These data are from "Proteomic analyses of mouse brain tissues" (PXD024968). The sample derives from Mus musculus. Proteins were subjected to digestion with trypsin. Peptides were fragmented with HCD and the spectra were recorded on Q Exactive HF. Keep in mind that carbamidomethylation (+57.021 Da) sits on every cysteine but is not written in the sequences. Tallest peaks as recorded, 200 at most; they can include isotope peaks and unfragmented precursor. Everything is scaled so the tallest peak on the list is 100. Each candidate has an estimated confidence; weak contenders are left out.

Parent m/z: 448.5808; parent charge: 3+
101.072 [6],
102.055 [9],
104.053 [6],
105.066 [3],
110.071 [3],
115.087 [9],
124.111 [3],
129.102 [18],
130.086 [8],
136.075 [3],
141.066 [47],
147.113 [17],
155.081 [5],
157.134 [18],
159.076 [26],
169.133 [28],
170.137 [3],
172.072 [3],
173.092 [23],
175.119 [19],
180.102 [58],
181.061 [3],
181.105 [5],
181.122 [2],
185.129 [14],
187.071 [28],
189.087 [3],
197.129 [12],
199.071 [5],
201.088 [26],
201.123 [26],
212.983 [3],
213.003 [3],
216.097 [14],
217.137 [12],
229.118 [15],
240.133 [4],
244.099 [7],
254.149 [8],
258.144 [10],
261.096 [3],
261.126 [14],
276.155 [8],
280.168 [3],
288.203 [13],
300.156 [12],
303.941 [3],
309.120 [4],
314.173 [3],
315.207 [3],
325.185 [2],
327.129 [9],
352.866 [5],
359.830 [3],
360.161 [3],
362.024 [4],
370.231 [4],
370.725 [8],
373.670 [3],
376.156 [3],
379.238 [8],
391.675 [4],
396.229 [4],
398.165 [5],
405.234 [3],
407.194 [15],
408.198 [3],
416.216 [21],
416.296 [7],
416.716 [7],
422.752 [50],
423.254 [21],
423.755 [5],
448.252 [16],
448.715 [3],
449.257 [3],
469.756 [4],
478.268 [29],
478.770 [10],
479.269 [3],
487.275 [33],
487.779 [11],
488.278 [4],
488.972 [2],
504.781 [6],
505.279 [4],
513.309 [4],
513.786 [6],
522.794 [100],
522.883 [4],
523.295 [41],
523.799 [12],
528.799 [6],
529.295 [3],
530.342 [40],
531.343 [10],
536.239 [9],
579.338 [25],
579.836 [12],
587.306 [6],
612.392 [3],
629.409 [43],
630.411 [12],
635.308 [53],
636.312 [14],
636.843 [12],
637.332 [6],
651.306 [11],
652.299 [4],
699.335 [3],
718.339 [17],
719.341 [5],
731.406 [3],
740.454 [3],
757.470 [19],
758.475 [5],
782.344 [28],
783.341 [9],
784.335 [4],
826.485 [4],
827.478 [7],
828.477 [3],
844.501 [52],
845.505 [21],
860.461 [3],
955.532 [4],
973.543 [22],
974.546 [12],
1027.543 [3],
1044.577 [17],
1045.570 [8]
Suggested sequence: ADIAESQVNKLR
Reliability: secure
Modifications: none
Molecular formula: C56H98N18O20
Theoretical neutral mass: 1342.7205 Da
Precursor mass error: +0.1 ppm
Share of listed intensity explained: 58%
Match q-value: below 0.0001
Annotation:
y1 +R 175.12
y2 +L 288.20
y3 +K 416.30
y4 +N 530.34
y5 +V 629.41
y5 2+ 315.21
y6 +Q 757.47
y6 2+ 379.24
y7 +S 844.50
y7 2+ 422.75
y8 +E 973.54
y8 2+ 487.28
y9 +A 1044.58
y9 2+ 522.79
y10 2+ +I 579.34
y11 2+ +D 636.84
b2 +AD 187.07
b3 +I 300.16
y4-NH3 513.31
y6-NH3 2+ 370.73
y7-H2O 826.49
y7-NH3 827.48
y8-H2O 955.53
y8-H2O 2+ 478.27
y9-H2O 2+ 513.79
a2 159.08
internal-IA-CO 157.13
internal-AE-CO 173.09
internal-IA 185.13
internal-AE 201.09
internal-DI-CO 201.12
internal-SQ 216.10
internal-DI 229.12
internal-IAE 314.17
Q immonium 101.07
E immonium 102.06
y7 2+ isotope 423.25
y7 2+ 2nd isotope 423.76
y8-H2O 2+ isotope 478.77
y8-H2O 2+ 2nd isotope 479.27
y8 2+ isotope 487.78
y8 2+ 2nd isotope 488.28
y9 2+ isotope 523.30
y9 2+ 2nd isotope 523.80
y4 isotope 531.34
y10 2+ isotope 579.84
y5 isotope 630.41
y6 isotope 758.48
y7-NH3 isotope 828.48
y7 isotope 845.51
y8 isotope 974.55
Probably mixed in: LM(ox)VEMEK [z=2] - y1 147.11, b2 261.13, y2 276.16, y3 407.19, y4 536.24, y5 635.31, y6 782.34